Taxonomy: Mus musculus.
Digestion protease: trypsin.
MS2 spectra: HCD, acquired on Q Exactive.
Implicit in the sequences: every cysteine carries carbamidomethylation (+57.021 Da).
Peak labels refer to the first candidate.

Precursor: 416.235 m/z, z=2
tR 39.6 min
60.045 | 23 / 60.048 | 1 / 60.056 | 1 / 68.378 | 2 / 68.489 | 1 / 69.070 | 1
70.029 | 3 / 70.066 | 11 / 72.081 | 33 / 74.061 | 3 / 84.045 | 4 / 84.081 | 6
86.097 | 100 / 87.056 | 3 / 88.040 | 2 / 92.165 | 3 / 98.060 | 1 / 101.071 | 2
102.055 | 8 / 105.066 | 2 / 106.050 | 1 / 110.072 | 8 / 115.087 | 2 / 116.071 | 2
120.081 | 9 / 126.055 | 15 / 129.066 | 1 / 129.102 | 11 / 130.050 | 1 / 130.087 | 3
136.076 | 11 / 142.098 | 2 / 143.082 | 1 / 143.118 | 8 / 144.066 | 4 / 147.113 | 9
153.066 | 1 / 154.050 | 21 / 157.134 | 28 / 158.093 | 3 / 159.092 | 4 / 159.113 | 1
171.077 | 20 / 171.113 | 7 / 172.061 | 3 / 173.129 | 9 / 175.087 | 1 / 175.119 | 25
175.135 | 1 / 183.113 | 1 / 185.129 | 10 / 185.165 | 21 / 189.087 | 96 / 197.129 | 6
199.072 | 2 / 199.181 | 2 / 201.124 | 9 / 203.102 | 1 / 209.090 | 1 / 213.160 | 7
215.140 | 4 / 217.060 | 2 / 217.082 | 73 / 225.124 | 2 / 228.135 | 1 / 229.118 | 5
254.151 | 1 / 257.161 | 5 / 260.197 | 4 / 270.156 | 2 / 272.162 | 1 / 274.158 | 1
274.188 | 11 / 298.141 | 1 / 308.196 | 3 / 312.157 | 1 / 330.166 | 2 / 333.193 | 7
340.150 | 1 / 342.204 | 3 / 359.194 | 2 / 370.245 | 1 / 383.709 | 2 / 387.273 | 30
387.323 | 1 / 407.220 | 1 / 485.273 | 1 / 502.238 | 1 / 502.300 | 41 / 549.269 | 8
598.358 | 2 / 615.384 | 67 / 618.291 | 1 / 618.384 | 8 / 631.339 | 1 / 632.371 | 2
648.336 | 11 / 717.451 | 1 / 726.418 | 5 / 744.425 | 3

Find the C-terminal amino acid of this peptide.
R (arginine).

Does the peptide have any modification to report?
None to report.

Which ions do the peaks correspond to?
175.119 = y1, 274.188 = y2, 387.273 = y3, 502.300 = y4, 615.384 = y5, 308.196 = y5++, 744.425 = y6, 217.082 = b2, 330.166 = b3, 158.093 = y1-NH3, 257.161 = y2-NH3, 370.245 = y3-NH3, 485.273 = y4-NH3, 598.358 = y5-NH3, 726.418 = y6-H2O, 199.072 = b2-H2O, 312.157 = b3-H2O, 60.045 = a1, 189.087 = a2, 185.165 = int(IV-CO), 201.124 = int(LD-CO), 213.160 = int(IV), 229.118 = int(LD), 342.204 = int(LDI), 72.081 = Imm-V, 84.045 = Imm-E-H2O, 86.097 = Imm-L/I, 88.040 = Imm-D, 102.055 = Imm-E

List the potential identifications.
SELDIVR (confidence 99%)

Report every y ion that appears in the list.
y1, y2, y3, y4, y5 and y6.